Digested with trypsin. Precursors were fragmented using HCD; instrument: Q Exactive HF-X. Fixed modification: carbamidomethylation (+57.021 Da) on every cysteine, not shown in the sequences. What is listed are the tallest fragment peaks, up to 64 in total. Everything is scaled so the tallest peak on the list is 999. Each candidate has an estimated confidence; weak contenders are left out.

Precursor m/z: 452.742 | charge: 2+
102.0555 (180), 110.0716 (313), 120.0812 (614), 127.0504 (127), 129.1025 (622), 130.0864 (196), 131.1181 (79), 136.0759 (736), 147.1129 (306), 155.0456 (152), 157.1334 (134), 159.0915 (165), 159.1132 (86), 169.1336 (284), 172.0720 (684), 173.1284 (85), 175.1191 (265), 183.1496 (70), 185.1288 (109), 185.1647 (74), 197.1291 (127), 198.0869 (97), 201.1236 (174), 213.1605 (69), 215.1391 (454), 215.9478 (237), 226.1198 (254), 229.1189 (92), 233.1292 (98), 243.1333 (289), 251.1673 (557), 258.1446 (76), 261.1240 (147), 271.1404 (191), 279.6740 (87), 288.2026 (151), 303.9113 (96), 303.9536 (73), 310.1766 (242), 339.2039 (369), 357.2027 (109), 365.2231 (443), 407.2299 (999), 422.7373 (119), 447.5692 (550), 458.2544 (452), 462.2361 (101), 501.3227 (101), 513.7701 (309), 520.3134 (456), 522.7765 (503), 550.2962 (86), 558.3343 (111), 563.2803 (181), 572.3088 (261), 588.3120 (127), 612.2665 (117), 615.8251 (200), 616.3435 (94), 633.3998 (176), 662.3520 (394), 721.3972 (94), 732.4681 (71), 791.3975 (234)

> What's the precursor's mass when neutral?
903.469 Da, the result of (m/z minus 1.00728) times 2.

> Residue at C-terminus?
Lysine [K].

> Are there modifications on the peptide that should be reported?
No, none to report.

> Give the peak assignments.
147.1129: y1; 462.2361: y3; 563.2803: y4; 662.3520: y5; 791.3975: y6; 243.1333: b2; 129.1025: y1-H2O; 130.0864: y1-NH3; 258.1446: y2-H2O; 215.1391: a2; 102.0555: Imm-E; 159.0915: Imm-W

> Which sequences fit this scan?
{"LEVTWEK": "99%"}
Looks chimeric with: GNVIIPYK/2 at m/z 452.27, with 172.0720: b2; 271.1404: b3; 310.1766: y2; 407.2299: y3; 520.3134: y4; 633.3998: y5; 732.4681: y6